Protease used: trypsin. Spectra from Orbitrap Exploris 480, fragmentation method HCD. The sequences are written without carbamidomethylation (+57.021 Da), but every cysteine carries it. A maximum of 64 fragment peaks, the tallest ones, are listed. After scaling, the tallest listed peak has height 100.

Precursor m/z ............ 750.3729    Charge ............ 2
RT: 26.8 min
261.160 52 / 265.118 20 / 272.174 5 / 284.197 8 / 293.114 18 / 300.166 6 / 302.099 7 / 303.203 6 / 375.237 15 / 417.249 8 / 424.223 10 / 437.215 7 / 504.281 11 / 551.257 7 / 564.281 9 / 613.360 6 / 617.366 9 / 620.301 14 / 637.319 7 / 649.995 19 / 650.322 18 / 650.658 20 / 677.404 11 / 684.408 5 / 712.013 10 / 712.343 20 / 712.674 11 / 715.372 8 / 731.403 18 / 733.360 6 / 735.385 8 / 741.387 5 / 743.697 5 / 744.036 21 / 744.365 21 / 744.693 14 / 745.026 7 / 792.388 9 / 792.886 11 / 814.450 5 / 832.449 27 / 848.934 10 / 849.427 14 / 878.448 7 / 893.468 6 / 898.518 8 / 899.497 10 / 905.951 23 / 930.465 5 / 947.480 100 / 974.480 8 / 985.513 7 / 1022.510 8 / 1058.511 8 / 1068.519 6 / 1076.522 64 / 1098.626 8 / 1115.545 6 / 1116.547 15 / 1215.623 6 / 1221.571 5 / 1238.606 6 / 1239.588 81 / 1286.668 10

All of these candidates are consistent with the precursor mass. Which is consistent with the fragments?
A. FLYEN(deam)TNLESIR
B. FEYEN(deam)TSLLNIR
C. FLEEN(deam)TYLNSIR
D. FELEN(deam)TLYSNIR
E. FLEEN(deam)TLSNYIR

A: FLYEN(deam)TNLESIR. A count of matched b and y ions gives 11 for A, 0 for B, 4 for C, 0 for D and 3 for E.

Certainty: 99%
Fragment matches: b2 (261.16); YE-CO internal (265.12); YE internal (293.11); y3 (375.24); b3 (424.22); y4 (504.28); y5 (617.37); y10²⁺ (620.30); y6 (731.40); y7-H2O (814.45); y7 (832.45); y8-NH3 (930.47); y8 (947.48); y9-H2O (1058.51); y9 (1076.52); y10-H2O (1221.57); y10 (1239.59)